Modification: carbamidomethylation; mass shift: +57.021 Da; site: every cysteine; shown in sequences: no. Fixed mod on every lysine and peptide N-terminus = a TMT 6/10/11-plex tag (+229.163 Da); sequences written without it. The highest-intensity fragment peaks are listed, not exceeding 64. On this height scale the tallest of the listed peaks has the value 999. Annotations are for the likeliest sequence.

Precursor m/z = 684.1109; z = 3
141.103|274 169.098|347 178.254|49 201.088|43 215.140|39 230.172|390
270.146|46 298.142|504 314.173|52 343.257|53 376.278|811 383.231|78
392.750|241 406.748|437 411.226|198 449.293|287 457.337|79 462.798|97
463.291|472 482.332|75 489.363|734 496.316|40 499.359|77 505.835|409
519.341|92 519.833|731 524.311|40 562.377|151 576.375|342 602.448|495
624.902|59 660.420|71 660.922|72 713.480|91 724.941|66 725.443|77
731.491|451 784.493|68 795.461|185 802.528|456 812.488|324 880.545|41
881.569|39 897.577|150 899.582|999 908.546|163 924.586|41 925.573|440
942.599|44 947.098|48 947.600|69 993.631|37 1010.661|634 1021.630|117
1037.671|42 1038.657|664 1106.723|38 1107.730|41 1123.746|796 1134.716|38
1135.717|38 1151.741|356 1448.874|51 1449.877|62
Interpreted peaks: {"y1+ +K": 376.278, "y2+ +L": 489.363, "y3+ +L": 602.448, "y4+ +E": 731.491, "y5+ +A": 802.528, "y6+ +P": 899.582, "b1+ +I": 343.257, "b2+ +R": 499.359, "b5+ +PSE": 812.488, "b5++": 406.748, "b6+ +L": 925.573, "b6++": 463.291, "b7+ +L": 1038.657, "b7++": 519.833, "b8+ +L": 1151.741, "b8++": 576.375, "b9++ +P": 624.902, "b10++ +A": 660.420, "b11+ +E": 1448.874, "b11++": 724.941, "y4-H2O+": 713.480, "y6-H2O+": 881.569, "b2-NH3+": 482.332, "b5-NH3+": 795.461, "b6-NH3+": 908.546, "b7-NH3+": 1021.630, "b8-NH3+": 1134.716, "a5+": 784.493, "a6+": 897.577, "a7+": 1010.661, "a8+": 1123.746, "internal-PA-CO": 141.103, "internal-PA": 169.098, "internal-AE": 201.088, "internal-PAE": 298.142, "internal-AEL": 314.173, "internal-LPAE": 411.226, "internal-PAELL": 524.311, "intact tag": 230.172, "b10++ M+1": 660.922, "b11++ M+1": 725.443, "b8-NH3+ M+1": 1135.717, "b11+ M+1": 1449.877}
Call: IRPSELLLPAELLK
Estimated confidence: 99%
Modifications: only the fixed ones
Precursor error: +6.9 ppm
Protein match: DNA mismatch repair protein MutS (mutS, Q24X61)
Taxon: Desulfitobacterium hafniense
Observed mass: 2049.311 Da

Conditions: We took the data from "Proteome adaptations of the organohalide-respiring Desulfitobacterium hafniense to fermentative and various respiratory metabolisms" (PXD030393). Taxon: Desulfitobacterium hafniense DCB-2. Protease for the digest: trypsin. Instrument: Orbitrap Fusion Lumos; fragmentation: HCD.